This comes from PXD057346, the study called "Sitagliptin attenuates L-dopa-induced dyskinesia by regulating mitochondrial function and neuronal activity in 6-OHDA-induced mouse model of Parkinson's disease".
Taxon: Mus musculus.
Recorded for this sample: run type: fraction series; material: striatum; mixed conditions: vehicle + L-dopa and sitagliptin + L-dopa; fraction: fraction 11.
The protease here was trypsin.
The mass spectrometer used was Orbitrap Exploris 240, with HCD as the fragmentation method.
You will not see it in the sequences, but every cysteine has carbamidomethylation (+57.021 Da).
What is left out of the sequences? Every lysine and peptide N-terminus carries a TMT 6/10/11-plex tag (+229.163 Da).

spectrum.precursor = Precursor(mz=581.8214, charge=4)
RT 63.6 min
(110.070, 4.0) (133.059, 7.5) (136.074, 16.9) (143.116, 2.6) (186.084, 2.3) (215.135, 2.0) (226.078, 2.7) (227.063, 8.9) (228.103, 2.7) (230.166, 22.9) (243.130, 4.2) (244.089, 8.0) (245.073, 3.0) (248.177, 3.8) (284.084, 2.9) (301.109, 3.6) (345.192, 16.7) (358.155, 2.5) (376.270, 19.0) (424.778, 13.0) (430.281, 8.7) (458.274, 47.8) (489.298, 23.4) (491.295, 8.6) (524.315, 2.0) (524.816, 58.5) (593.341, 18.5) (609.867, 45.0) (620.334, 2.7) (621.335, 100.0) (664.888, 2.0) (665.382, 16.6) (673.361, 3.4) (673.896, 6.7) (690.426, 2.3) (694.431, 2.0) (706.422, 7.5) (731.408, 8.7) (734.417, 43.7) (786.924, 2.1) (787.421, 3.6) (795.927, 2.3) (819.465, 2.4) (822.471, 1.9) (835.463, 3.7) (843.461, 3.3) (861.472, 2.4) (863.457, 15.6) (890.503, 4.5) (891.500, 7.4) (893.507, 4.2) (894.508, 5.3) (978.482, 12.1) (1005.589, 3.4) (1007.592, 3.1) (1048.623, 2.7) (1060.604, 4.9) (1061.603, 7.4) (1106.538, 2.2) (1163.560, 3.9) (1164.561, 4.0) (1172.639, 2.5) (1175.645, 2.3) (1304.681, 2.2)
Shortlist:
* DLYLEDQGLAEKDK (near certain, 99%)
Modifications: only the fixed ones; Cleavages seen: 13 of 13; From protein: Microtubule-associated protein 1A (Map1a, Q9QYR6); Protein positions: 1419-1432; Order taken from the database: none
Peak annotations:
y1 376.270
y2 491.295
y3++ 424.778
y4++ 489.298
y5 1048.623
y5++ 524.816
y7++ 609.867
y8++ 673.896
y9++ 731.408
y10++ 795.927
b1 345.192
b2 458.274
b3 621.335
b4 734.417
b5 863.457
b6 978.482
b7 1106.538
b8 1163.560
y8-H2O++ 664.888
y8-NH3++ 665.382
y10-H2O++ 786.924
y10-NH3++ 787.421
y11-H2O++ 843.461
a2 430.281
a3 593.341
a4 706.422
a5 835.463
internal QG 186.084
internal LE-CO 215.135
internal ED-H2O 227.063
internal LE 243.130
internal DQ 244.089
internal ED 245.073
internal DQG 301.109
internal LED 358.155
internal AEKD 673.361
Y immonium 136.074
cleaved tag 230.166
b8 isotope 1164.561